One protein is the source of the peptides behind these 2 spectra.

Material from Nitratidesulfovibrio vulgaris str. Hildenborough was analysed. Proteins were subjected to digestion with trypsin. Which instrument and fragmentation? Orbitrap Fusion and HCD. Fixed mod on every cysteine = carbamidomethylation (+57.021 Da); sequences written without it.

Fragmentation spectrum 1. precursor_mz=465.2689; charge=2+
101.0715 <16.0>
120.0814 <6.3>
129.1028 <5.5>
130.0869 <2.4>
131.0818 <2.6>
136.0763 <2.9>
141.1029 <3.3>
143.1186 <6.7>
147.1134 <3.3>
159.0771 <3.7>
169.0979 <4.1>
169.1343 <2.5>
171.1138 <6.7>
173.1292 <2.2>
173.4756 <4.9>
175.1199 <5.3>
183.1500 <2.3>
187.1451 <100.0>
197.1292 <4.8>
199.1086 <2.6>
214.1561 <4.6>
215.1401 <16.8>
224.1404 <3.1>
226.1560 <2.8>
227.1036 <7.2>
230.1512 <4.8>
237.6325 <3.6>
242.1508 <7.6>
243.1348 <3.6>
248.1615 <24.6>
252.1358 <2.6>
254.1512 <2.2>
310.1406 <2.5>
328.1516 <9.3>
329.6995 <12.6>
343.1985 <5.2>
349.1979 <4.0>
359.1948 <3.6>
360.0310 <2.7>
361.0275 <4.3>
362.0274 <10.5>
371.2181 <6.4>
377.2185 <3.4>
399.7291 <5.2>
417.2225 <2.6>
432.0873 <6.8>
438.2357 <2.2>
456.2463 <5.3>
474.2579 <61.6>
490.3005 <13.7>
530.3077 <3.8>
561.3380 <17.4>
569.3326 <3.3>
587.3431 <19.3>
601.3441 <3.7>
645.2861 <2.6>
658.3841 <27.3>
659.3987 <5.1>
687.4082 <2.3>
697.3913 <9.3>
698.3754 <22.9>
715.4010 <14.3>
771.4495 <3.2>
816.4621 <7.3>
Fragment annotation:
| m/z | ion |
|---|---|
| 147.1134 | y1 |
| 248.1615 | y2 |
| 474.2579 | y4 |
| 237.6325 | y4²⁺ |
| 587.3431 | y5 |
| 715.4010 | y6 |
| 215.1401 | b2 |
| 343.1985 | b3 |
| 129.1028 | y1-H2O |
| 130.0869 | y1-NH3 |
| 230.1512 | y2-H2O |
| 359.1948 | y3-H2O |
| 456.2463 | y4-H2O |
| 569.3326 | y5-H2O |
| 697.3913 | y6-H2O |
| 698.3754 | y6-NH3 |
| 349.1979 | y6-H2O²⁺ |
| 197.1292 | b2-H2O |
| 187.1451 | a2 |
| 199.1086 | internal-PE-CO |
| 214.1561 | internal-LQ-CO |
| 227.1036 | internal-PE |
| 242.1508 | internal-LQ |
| 310.1406 | internal-PET-H2O |
| 328.1516 | internal-PET |
| 101.0715 | imm Q |
Putative peptide: TLQLPETK
Confidence: 99%
Other candidates: none
Apparently also in the isolation window: LGTPALTTR (2+), giving b2 171.1138, y1 175.1199, y3 377.2185, y4 490.3005, y5 561.3380, y8 816.4621

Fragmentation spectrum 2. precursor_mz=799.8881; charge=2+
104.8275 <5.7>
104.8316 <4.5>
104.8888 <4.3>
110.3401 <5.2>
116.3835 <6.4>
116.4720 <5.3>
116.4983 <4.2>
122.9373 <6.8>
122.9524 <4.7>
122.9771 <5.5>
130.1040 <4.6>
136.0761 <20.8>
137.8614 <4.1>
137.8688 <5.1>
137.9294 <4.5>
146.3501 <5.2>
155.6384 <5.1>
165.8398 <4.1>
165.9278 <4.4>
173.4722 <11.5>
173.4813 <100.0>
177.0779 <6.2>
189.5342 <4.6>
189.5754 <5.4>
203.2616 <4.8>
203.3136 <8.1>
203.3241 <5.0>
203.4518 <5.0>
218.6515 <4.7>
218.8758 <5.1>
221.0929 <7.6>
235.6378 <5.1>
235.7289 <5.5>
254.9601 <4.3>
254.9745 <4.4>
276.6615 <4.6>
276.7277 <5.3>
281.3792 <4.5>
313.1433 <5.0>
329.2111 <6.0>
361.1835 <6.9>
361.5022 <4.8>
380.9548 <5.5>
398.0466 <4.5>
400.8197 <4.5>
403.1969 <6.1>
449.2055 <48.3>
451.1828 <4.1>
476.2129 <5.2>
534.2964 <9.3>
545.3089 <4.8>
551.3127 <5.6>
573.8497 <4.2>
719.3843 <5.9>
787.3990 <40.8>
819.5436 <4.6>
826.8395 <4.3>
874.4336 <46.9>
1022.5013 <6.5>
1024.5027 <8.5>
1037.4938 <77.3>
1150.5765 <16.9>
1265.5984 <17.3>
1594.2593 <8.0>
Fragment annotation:
| m/z | ion |
|---|---|
| 361.1835 | y3 |
| 476.2129 | y4 |
| 787.3990 | y7 |
| 874.4336 | y8 |
| 1037.4938 | y9 |
| 1150.5765 | y10 |
| 1265.5984 | y11 |
| 221.0929 | b2 |
| 449.2055 | b4 |
| 136.0761 | imm Y |
Putative peptide: YGLDIYSPLTDEGR
Confidence: 99%
Other candidates: none

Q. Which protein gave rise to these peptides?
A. Isoleucine--tRNA ligase (ileS, Q72AR5).

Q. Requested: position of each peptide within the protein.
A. TLQLPETK (7-14), YGLDIYSPLTDEGR (347-360).

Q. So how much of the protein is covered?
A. Sequence coverage is 2% (22 of 938 residues).